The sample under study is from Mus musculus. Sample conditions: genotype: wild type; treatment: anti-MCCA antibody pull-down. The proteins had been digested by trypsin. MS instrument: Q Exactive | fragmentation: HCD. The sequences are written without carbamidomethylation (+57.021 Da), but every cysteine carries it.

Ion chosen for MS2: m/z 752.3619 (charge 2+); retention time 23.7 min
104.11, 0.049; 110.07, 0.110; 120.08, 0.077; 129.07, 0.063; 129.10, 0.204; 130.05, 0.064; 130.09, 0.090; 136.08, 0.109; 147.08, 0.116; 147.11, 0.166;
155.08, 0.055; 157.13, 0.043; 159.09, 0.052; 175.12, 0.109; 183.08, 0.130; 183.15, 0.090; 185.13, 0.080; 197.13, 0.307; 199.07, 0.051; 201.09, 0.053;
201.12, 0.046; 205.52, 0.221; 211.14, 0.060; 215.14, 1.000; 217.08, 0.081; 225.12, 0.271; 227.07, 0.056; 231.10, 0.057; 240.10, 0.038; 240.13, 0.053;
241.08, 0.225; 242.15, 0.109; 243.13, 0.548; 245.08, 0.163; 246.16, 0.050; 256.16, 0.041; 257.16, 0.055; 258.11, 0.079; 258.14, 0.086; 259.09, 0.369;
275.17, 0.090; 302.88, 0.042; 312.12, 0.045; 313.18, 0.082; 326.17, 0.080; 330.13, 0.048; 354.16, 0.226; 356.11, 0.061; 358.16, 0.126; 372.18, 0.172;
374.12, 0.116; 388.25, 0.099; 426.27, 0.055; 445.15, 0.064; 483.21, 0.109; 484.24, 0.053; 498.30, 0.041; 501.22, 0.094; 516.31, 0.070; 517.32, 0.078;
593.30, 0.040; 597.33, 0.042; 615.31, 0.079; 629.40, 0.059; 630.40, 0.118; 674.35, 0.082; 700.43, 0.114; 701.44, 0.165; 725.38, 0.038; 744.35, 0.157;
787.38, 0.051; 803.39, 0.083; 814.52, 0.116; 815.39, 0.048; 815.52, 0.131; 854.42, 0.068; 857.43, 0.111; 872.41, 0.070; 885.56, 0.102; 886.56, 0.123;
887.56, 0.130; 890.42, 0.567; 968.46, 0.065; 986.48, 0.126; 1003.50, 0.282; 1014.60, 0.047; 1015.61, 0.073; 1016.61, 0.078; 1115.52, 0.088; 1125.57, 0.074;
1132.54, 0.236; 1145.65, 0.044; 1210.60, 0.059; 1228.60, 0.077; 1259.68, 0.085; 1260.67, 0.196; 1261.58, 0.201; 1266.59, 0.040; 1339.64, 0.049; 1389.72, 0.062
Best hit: ELEELSERLEEAG
Conf.: 50%
Other candidates: ELEEISERLEEAG (50%)
Observed mass: 1502.709 Da
Fragment assignments for the first candidate: [(129.07, "y2-H2O"), (147.08, "y2"), (215.14, "a2"), (225.12, "b2-H2O"), (243.13, "b2"), (258.11, "y3-H2O"), (312.12, "internal EEA-H2O"), (330.13, "internal EEA"), (354.16, "b3-H2O"), (372.18, "b3"), (483.21, "b4-H2O"), (501.22, "b4"), (674.35, "y6"), (803.39, "y7"), (872.41, "y8-H2O"), (890.42, "y8"), (968.46, "b8-H2O"), (986.48, "b8"), (1003.50, "y9"), (1115.52, "y10-NH3"), (1132.54, "y10"), (1210.60, "b10-H2O"), (1228.60, "b10"), (1261.58, "y11"), (1339.64, "b11-H2O")]